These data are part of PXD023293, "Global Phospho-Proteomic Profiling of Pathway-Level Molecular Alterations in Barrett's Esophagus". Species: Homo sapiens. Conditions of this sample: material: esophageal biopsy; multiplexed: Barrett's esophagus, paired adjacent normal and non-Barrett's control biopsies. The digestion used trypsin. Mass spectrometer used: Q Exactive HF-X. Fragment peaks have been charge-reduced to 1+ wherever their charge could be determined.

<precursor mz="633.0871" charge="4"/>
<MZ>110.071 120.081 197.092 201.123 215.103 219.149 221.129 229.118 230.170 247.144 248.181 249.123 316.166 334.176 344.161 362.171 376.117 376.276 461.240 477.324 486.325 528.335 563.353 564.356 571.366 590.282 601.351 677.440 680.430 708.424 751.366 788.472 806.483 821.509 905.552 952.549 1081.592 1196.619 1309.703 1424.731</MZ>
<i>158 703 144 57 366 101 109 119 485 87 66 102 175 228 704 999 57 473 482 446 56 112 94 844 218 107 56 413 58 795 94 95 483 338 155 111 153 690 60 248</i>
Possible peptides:
#1 [TMT6plex]-VIEHIMEDLDTNADK[TMT6plex]QLS	fairly high
Calculated monoisotopic mass: 2528.3198 Da
Precursor error: -0.2 ppm
Share of listed intensity explained: 31%
Bond coverage: 8 of 17
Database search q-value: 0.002
Species: Homo sapiens
Peak labels: 110.07 is Imm-H, 201.12 is y2-H2O, 230.17 is cleaved tag, 376.12 is int. MED, 571.37 is b3, 601.35 is int. DK[TMT6plex]Q, 680.43 is a4, 708.42 is b4, 821.51 is b5, 952.55 is b6, 1081.59 is b7, 1196.62 is b8, 1309.70 is b9, 1424.73 is b10